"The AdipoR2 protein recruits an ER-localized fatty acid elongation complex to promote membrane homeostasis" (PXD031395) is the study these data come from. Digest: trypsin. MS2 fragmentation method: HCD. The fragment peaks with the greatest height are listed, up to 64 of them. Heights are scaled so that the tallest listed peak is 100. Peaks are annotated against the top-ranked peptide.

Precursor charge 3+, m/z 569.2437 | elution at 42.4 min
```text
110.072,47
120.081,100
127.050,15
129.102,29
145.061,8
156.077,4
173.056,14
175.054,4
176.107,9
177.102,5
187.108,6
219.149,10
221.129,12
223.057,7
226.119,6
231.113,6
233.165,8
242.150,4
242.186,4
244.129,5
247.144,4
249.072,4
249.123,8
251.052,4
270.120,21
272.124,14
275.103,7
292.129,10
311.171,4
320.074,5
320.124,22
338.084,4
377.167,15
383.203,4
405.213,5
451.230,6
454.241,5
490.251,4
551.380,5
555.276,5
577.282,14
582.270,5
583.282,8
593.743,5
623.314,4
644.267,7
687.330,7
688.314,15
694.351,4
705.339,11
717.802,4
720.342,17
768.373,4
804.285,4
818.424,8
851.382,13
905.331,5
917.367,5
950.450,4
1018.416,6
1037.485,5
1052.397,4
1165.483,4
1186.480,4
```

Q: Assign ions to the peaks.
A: {"y2": 270.120, "y3": 383.203, "y4": 454.241, "y5": 583.282, "y6": 720.342, "y7": 851.382, "y8": 950.450, "y9": 1037.485, "y10": 1186.480, "y10 2+": 593.743, "y11 2+": 644.267, "y12 2+": 717.802, "b2": 173.056, "b3": 272.124, "y2-NH3 2+": 127.050, "a2": 145.061, "a3": 244.129, "internal SV": 187.108, "internal VF-CO": 219.149, "internal FT-CO": 221.129, "internal TC(+45.99)-CO": 223.057, "internal FT-H2O": 231.113, "internal VF": 247.144, "internal FT": 249.123, "internal TC(+45.99)": 251.052, "internal TC(+45.99)S-H2O": 320.074, "internal TC(+45.99)S": 338.084, "internal HEAL": 451.230, "immonium H": 110.072, "immonium F": 120.081}

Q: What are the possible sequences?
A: {"GDVFTC(+45.99)SVMHEALHN": "almost certain, 99%"}